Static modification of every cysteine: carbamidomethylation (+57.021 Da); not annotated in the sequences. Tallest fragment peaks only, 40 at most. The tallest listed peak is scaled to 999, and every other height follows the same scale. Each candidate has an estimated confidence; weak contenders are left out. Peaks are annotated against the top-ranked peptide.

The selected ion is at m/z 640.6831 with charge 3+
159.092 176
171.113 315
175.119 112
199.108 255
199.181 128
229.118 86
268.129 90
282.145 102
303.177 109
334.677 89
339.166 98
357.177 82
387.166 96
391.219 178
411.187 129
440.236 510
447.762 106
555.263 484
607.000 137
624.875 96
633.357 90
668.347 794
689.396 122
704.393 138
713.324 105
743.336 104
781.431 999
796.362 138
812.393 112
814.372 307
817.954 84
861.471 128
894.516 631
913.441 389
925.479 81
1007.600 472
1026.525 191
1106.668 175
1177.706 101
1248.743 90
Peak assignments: 159.092 imm W; 171.113 a2; 175.119 y1; 199.108 b2; 229.118 int ID; 268.129 b3-H2O; 303.177 y2; 334.677 y5^2+; 339.166 b4-H2O; 357.177 b4; 387.166 int AWE; 391.219 y6^2+; 440.236 y3; 447.762 y7^2+; 555.263 y4; 607.000 y16^3+; 624.875 y11^2+; 668.347 y5; 689.396 y12^2+; 743.336 b7; 781.431 y6; 796.362 b8-H2O; 814.372 b8; 817.954 y14^2+; 861.471 y15^2+; 894.516 y7; 913.441 b9; 1007.600 y8; 1026.525 b10; 1106.668 y9; 1177.706 y10; 1248.743 y11
Shortlist:
1) TPSAWEAAVLILIDHQR [0.99]
Elemental formula: C87H138N24O25; Theoretical neutral mass: 1919.0265 Da; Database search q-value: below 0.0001; Source protein: Amidase related to nicotinamidase,Isochorismatase family (H16_A2496, Q0K8T7); Location: 16-32; Protein's organism: Cupriavidus necator; Precursor neutral mass: 1919.027 Da

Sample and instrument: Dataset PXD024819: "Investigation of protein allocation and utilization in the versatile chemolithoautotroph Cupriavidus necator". Sampled organism(s): Cupriavidus necator H16. Recorded for this sample: strain: H16 (DSM 428); genome: GCA_000009285.2; material: whole cells; setting: chemostat steady state; medium: minimal medium, ammonium limitation (fructose carbon source); dilution rate: 0.20 per hour. The enzyme used for digestion was trypsin. Which instrument and fragmentation? Q Exactive HF and HCD.